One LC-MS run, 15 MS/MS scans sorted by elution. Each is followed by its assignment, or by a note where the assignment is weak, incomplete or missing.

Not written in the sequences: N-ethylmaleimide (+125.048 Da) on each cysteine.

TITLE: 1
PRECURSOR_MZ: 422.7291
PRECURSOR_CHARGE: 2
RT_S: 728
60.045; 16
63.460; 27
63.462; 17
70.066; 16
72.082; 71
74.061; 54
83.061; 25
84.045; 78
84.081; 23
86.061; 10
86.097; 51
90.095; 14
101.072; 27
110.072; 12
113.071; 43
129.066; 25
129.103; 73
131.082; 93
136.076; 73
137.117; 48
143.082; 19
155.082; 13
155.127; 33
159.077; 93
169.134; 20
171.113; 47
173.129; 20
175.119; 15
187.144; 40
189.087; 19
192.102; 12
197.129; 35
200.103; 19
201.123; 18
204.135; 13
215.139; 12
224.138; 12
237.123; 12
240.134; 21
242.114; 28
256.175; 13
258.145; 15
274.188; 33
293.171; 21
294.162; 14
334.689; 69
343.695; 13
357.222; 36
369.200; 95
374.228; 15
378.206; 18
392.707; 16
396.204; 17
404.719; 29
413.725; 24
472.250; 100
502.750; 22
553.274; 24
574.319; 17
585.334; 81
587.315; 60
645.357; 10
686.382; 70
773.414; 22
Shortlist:
1) GAAAAVQEK (40%)
Labelled peaks:
Imm-V: 72.082
Imm-E-18: 84.045
Imm-K-17: 84.081
a2: 101.072
b2: 129.066
y1-18: 129.103
b3: 200.103
y2-18: 258.145
prec-18(2+): 413.725
y5: 574.319
y6: 645.357

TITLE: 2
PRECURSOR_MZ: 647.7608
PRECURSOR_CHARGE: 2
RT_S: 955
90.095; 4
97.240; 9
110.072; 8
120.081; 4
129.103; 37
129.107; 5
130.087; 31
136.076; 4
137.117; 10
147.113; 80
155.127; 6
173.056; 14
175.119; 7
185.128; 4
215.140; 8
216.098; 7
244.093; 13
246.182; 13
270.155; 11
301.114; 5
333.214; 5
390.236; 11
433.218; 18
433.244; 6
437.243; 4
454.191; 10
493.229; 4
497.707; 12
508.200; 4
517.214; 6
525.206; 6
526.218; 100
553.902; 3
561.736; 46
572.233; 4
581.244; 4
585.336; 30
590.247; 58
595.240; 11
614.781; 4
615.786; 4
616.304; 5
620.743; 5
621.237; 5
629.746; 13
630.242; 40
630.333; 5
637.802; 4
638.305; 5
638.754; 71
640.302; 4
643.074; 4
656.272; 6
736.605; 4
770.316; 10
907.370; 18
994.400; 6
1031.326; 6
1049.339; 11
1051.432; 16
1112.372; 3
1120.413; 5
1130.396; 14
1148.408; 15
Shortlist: no peptide assigned

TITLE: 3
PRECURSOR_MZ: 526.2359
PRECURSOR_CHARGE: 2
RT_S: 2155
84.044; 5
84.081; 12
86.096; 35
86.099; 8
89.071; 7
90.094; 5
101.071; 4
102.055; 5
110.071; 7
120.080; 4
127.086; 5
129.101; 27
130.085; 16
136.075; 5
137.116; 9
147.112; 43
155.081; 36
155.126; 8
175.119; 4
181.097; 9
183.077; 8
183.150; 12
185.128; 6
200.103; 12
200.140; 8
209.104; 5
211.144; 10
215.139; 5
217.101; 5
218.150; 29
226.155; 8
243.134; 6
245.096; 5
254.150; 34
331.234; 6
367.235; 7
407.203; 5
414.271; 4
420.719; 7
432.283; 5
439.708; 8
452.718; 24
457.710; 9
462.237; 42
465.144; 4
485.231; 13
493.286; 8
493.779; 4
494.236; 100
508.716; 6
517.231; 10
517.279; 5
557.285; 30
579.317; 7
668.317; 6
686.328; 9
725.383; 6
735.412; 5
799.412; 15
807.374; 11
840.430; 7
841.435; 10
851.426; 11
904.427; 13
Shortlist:
1) M(+15.99)PCM(+15.99)TIAK (99%)
Modified residues: oxidation on M1 and oxidation on M4
Bond coverage: 7 of 7
Labelled peaks:
Imm-K-17: 84.081
Imm-L/I: 86.096
y1-18: 129.101
y1-17: 130.085
y1: 147.112
b2-64: 181.097
y2-18: 200.140
a2: 217.101
y2: 218.150
b2: 245.096
y3: 331.234
y4-18: 414.271
y7-64(2+): 420.719
y4: 432.283
y7(2+): 452.718
prec-64(2+): 494.236
prec-18(2+): 517.231
y5: 579.317
y6: 807.374
y7-64: 840.430
y7: 904.427

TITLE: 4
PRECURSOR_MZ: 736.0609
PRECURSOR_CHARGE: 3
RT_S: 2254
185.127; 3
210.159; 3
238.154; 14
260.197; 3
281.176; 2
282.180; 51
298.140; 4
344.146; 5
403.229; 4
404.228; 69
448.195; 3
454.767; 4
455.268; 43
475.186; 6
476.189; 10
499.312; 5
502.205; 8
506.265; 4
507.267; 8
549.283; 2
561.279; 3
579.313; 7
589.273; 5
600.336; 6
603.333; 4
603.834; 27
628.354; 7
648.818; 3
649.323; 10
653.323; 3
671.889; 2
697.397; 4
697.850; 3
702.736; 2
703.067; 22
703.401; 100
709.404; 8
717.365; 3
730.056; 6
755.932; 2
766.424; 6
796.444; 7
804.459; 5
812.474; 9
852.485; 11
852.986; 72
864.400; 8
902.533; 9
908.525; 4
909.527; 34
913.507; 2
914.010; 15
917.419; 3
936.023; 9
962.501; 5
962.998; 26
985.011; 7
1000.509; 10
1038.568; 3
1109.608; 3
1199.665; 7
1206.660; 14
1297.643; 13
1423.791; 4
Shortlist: no peptide assigned

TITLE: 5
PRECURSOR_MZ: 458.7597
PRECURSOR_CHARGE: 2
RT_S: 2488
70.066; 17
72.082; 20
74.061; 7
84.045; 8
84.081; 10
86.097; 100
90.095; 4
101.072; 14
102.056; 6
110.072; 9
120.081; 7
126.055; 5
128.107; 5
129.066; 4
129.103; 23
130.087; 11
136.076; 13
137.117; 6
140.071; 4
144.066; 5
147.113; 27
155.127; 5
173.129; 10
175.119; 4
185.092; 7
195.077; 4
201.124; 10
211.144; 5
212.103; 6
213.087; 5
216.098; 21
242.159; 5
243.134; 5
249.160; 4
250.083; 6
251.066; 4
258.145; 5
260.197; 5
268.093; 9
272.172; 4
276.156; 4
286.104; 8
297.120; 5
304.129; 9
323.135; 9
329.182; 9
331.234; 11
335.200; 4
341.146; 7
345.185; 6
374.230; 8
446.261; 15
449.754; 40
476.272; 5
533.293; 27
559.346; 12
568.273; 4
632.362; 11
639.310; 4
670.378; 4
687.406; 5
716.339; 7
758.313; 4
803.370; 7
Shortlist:
1) QTQLDALK (99%)
Modified residues: none
Bond coverage: 6 of 7
Labelled peaks:
Imm-T: 74.061
Imm-Q-17: 84.045
Imm-K-17: 84.081
Imm-L/I: 86.097
a1: 101.072
y1-18: 129.103
y1-17: 130.087
y1: 147.113
b2-18: 212.103
b2-17: 213.087
y2: 260.197
y3: 331.234
y6-18(2+): 335.200
b3-17: 341.146
y4: 446.261
prec-18(2+): 449.754
y5: 559.346
b5-18: 568.273
b6-18: 639.310
y6-17: 670.378
y6: 687.406

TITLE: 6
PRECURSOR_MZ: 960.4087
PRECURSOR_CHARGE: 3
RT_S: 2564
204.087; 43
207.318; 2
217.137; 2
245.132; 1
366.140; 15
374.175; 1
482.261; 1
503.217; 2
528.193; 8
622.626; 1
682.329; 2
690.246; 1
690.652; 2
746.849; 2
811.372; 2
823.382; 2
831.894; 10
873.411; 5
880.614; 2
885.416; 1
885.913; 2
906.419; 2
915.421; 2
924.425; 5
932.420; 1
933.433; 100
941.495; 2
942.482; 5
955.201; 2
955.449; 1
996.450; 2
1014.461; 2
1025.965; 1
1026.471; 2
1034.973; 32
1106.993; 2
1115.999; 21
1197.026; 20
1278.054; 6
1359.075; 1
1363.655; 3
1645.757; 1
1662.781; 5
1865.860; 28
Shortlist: unidentified

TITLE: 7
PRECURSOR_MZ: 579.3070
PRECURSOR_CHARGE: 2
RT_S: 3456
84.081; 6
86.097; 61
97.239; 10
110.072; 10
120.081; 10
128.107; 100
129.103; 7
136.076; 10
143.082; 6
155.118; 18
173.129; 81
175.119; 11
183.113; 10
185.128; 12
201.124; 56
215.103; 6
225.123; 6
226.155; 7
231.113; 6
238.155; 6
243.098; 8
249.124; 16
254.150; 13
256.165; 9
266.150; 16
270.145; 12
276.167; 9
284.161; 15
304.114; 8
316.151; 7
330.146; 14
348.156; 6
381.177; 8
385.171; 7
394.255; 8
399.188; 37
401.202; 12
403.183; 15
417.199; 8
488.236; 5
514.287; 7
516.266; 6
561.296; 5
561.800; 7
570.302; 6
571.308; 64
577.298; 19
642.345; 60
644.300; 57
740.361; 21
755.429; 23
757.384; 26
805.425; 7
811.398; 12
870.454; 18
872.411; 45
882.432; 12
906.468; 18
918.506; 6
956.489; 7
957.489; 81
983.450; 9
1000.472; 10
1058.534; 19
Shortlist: no confident match

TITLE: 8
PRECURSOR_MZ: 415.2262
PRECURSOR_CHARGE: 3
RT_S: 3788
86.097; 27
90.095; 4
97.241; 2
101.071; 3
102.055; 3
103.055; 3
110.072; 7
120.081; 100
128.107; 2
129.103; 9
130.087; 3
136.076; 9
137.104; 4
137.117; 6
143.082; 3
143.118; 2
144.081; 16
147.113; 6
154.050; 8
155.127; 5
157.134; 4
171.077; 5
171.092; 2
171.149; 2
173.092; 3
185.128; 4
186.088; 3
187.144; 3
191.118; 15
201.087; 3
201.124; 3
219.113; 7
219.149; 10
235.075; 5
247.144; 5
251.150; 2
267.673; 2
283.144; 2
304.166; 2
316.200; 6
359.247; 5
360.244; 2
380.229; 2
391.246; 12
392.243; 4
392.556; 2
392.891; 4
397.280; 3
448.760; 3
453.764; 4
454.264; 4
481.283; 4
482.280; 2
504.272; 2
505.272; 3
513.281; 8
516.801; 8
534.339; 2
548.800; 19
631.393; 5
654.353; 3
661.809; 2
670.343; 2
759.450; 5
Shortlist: none found

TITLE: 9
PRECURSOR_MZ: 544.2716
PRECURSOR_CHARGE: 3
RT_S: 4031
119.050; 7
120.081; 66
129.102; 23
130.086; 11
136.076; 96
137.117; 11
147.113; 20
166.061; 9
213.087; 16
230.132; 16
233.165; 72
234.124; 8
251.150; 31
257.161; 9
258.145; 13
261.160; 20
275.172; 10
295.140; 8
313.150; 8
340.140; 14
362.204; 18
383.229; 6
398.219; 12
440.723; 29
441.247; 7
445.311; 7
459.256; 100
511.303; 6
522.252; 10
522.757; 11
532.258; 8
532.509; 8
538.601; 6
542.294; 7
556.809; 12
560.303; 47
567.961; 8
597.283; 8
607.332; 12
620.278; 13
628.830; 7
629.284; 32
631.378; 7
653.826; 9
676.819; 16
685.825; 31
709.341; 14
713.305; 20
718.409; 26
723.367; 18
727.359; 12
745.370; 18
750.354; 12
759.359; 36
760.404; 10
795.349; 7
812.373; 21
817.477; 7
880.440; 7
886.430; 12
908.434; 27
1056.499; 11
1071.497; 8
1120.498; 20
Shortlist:
1) LFLHSM(+15.99)YYTPSQK (99%)
Modified residues: oxidation on M6
Bond coverage: 11 of 12
Labelled peaks:
Imm-F: 120.081
y1-18: 129.102
y1-17: 130.086
Imm-Y: 136.076
y1: 147.113
y4(2+): 230.132
a2: 233.165
internal LH: 251.150
y2-18: 257.161
y2-17: 258.145
b2: 261.160
y2: 275.172
internal PSQ-18: 295.140
internal PSQ: 313.150
y3: 362.204
internal FLH: 398.219
y4-18: 441.247
y4: 459.256
b4: 511.303
y5-18: 542.294
y5: 560.303
y10-64(2+): 597.283
y10-18(2+): 620.278
y10(2+): 629.284
y11-64(2+): 653.826
y11-18(2+): 676.819
y11(2+): 685.825
y6: 723.367
b6-18: 727.359
b6: 745.370
y12-18(2+): 750.354
y12(2+): 759.359
a7: 880.440
y7: 886.430
b7: 908.434
y9-64: 1056.499
b8: 1071.497
y9: 1120.498

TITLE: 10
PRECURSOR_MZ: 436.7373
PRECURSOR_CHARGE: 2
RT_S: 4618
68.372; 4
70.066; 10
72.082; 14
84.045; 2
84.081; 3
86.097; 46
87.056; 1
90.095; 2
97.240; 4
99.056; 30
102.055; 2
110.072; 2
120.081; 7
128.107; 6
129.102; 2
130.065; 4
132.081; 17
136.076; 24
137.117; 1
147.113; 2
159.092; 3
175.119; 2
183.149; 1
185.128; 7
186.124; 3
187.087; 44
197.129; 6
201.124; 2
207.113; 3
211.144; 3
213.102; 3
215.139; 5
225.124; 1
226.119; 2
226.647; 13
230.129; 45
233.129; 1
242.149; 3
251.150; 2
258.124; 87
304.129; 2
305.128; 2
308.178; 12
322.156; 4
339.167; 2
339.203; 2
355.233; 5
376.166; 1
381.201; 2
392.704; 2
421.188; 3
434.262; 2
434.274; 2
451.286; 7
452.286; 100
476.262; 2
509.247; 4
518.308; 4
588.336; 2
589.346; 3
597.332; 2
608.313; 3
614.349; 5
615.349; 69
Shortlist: unknown

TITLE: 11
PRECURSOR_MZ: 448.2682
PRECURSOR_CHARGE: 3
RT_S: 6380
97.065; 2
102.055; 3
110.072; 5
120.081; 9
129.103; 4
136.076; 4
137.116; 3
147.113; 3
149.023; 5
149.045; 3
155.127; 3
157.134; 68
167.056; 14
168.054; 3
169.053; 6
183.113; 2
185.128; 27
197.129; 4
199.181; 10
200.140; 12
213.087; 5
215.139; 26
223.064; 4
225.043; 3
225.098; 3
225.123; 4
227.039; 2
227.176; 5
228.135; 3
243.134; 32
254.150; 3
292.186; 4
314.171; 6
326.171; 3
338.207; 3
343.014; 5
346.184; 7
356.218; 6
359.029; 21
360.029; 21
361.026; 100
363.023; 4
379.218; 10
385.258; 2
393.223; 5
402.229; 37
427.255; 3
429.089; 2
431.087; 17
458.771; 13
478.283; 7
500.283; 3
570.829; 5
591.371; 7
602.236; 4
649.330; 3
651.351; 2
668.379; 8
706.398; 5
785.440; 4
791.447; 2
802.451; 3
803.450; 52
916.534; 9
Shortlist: unassigned

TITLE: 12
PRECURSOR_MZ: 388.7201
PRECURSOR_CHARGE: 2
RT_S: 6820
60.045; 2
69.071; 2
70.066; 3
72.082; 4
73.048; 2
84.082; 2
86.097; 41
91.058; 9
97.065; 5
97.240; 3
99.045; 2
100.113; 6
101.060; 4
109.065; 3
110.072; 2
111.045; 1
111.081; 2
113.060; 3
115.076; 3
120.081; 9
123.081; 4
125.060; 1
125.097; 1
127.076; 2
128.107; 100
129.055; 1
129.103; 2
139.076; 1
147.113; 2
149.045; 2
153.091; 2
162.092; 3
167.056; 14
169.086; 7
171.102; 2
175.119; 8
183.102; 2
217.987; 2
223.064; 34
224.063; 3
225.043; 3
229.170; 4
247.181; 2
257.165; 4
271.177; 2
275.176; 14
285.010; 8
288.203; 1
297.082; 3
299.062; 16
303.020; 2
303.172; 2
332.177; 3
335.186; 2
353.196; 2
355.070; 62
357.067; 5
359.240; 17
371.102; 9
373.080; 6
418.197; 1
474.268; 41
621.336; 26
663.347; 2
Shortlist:
1) KSSDAIR (25%)
Labelled peaks:
Imm-S: 60.045
Imm-K-17: 84.082
Imm-L/I: 86.097
y1: 175.119
y2-17: 271.177
y2: 288.203
y3: 359.240
b4: 418.197
y4: 474.268

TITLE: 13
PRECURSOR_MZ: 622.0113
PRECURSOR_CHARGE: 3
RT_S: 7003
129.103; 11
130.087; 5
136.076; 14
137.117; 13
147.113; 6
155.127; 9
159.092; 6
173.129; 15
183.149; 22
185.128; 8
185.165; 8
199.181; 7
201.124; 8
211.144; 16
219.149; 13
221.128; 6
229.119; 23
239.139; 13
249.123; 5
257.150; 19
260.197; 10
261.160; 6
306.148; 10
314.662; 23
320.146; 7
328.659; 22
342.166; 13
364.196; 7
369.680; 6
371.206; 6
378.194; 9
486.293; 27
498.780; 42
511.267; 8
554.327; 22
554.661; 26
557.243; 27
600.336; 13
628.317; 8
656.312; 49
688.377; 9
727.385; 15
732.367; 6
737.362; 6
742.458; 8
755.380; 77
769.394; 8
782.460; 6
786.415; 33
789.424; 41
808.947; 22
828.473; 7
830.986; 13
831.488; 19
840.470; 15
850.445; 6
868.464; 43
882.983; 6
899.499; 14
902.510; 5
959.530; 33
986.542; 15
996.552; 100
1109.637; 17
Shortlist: no confident match

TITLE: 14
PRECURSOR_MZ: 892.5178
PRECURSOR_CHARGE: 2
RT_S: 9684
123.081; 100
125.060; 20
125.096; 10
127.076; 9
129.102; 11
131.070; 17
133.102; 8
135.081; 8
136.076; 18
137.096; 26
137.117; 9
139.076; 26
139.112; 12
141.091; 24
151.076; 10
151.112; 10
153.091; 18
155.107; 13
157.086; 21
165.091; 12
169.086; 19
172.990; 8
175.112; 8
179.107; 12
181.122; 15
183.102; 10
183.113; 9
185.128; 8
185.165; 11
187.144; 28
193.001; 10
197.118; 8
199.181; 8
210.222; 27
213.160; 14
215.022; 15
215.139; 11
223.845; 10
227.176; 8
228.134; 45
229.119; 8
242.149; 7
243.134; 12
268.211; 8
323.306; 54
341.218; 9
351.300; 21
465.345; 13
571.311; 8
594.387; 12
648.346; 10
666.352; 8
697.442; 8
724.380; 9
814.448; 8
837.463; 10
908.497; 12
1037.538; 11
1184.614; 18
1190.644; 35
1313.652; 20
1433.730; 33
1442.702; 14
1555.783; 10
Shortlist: unassigned

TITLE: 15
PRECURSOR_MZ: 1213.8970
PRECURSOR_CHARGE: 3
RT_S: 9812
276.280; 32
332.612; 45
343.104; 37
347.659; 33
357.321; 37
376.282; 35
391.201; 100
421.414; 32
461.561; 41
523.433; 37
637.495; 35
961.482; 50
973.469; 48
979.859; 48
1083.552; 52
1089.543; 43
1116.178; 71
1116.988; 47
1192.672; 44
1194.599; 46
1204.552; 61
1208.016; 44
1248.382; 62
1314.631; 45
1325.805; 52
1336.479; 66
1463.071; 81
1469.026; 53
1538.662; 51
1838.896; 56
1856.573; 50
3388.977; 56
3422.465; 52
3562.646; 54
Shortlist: unknown

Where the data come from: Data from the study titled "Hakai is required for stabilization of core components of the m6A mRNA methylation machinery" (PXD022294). The sample was obtained from Drosophila melanogaster. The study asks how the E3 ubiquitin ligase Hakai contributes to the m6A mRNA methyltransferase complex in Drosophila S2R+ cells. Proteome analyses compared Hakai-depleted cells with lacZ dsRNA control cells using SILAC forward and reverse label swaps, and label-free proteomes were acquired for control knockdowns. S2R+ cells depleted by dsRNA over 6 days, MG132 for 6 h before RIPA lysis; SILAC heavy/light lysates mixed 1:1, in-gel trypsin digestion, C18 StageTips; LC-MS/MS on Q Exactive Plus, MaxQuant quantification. Experimental condition: strain: S2R+; material: cells; silac mix: Hakai knockdown (heavy) vs lacZ control knockdown (light), forward. Digest: trypsin. Acquisition details: instrument Q Exactive Plus, fragmentation HCD.